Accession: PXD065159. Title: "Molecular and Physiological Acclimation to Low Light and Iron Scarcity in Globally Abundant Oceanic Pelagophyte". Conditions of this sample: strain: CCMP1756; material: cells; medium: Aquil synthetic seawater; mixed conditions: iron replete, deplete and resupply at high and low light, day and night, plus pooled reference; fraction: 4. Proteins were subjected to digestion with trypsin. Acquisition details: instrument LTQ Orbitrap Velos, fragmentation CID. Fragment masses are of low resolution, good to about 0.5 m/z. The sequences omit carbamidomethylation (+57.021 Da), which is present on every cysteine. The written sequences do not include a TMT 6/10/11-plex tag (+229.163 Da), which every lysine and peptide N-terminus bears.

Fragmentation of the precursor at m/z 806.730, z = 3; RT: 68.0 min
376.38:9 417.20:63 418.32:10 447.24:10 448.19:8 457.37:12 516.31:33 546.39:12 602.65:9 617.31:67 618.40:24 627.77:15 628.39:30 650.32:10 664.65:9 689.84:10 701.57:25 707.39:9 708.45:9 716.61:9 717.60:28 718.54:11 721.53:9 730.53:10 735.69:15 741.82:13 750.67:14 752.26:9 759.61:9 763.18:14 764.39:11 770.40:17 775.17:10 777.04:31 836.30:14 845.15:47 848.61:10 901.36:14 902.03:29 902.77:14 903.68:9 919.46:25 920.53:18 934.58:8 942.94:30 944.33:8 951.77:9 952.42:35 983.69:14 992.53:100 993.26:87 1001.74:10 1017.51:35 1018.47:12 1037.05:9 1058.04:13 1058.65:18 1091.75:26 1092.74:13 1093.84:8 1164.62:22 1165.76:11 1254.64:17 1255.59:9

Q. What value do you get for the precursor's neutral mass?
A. It is 2417.168 Da, since (m/z − 1.00728) × 3 gives that value.

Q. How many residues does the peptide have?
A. Residues: 21.

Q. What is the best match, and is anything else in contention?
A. {"AGVGNYGAGDYFDDGLTVLER": "99%"}

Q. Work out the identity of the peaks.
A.
  417.20 y3
  418.32 y3 M+1
  457.37 b3
  516.31 y4
  546.39 b10^2
  617.31 y5
  618.40 y5 M+1
  627.77 b11^2
  628.39 b5
  664.65 y11^2
  701.57 b12^2
  730.53 y6
  770.40 y7-NH3
  777.04 y14-H2O^2
  845.15 b15^2
  919.46 b8
  920.53 b8 M+1
  942.94 b17-H2O^2
  952.42 b17^2
  992.53 b18-H2O^2
  1001.74 b18^2
  1017.51 y9
  1018.47 y9 M+1
  1058.04 b19^2
  1164.62 y10
  1165.76 y10 M+1
  1254.64 b11
  1255.59 b11 M+1

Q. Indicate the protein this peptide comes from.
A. Uncharacterized protein (PCAL00307_LOCUS14715, A0A7S4E9Z8), residues 102 to 122; the same sequence is also encoded elsewhere (other genes: 1).

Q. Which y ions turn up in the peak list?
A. y3, y4, y5, y6, y9, y10 and y11.

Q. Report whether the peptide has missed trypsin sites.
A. Zero missed sites.

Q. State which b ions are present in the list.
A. b3, b5, b8, b10, b11, b12, b15, b17, b18 and b19.